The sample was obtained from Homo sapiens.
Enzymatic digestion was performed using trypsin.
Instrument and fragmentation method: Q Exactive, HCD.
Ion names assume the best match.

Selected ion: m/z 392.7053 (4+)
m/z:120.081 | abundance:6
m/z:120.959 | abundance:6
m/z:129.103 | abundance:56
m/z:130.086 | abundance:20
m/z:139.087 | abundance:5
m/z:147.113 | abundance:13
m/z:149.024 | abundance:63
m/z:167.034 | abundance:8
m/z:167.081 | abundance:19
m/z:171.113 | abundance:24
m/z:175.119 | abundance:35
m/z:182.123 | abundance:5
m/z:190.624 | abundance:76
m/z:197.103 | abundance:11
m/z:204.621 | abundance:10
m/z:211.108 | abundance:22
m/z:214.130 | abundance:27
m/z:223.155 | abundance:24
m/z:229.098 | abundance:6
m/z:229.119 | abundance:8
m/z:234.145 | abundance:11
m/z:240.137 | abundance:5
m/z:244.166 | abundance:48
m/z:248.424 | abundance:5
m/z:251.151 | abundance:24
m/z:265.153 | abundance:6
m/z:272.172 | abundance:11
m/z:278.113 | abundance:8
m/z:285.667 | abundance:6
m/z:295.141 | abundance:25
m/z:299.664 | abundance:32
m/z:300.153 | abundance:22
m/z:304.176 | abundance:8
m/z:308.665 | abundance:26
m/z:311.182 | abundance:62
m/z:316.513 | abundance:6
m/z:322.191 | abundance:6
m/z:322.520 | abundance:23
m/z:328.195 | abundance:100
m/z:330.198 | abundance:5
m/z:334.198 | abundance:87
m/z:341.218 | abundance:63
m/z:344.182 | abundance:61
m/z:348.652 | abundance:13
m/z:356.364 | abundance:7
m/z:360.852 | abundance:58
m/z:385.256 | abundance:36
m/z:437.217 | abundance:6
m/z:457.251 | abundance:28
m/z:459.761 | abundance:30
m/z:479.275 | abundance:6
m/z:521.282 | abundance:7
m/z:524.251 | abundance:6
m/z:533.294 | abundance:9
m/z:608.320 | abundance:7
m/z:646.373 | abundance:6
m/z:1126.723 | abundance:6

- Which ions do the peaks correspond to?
  147.113: y1 +K, 244.166: y2 +P, 341.218: y3 +P, 171.113: y3 2+, 214.130: b2 +GR, 311.182: b3 +P, 204.621: b4 2+ +P, 479.275: b5 +A, 240.137: b5 2+, 608.320: b6 +E, 129.103: y1-H2O, 130.086: y1-NH3, 197.103: b2-NH3, 459.761: b9-H3PO4 2+

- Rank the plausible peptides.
  1) GRPPAEKLS(ph)PNPPK | near certain, 99%

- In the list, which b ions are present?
  b2, b3, b4, b5 and b6.

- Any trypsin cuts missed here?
  Missed cleavages: 1; C-terminal to K7.

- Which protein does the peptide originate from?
  SWI/SNF-related matrix-associated actin-dependent regulator of chromatin subfamily A member 2 (SMARCA2, P51531), residues 1369 to 1382.

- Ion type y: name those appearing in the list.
  y1, y2 and y3.